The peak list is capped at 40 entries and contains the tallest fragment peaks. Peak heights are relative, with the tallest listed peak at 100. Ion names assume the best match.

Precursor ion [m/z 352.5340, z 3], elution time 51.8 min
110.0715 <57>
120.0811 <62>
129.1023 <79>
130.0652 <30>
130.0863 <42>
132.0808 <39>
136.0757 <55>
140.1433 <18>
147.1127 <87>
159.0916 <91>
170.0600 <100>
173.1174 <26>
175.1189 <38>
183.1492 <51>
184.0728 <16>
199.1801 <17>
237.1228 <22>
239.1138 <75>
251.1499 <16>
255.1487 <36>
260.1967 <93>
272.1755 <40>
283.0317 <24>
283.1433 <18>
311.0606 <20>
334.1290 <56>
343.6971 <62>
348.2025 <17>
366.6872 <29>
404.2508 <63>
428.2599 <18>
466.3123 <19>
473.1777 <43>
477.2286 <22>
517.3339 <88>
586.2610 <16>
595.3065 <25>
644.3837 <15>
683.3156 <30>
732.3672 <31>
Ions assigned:
147.1127 → y1 +K
260.1967 → y2 +L
595.3065 → y5 +YGD
732.3672 → y6 +H
366.6872 → y6 2+
129.1023 → y1-H2O
130.0863 → y1-NH3
183.1492 → a2
348.2025 → internal-PLH
473.1777 → internal-HYGD
683.3156 → internal-PLHYGD
110.0715 → H immonium
136.0757 → Y immonium
Likeliest peptide: LPLHYGDLK - very high, 98%
PTMs: none
Calculated monoisotopic mass: 1054.5811 Da
Error: -0.9 ppm
Bond coverage: 4 of 8
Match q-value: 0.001
Source protein: Cytochrome oxidase biogenesis protein (A0A0F7SQQ9)
Observed mass: 1054.580 Da
Order not shown by the fragments: L1-L3, Y5-D7

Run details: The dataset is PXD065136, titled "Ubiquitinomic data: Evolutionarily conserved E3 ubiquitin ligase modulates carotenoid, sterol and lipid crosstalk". The sample derives from Phaffia rhodozyma. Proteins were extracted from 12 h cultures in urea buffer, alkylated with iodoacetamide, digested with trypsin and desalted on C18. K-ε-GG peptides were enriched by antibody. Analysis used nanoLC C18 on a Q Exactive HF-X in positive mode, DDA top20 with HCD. Sample details: strain: CBS 6938; genotype: wild type; material: cells; time: 12 h culture; extract: K-ε-GG ubiquitin remnant peptide enrichment. Proteins were subjected to digestion with trypsin. Data were collected with HCD fragmentation on Q Exactive HF-X.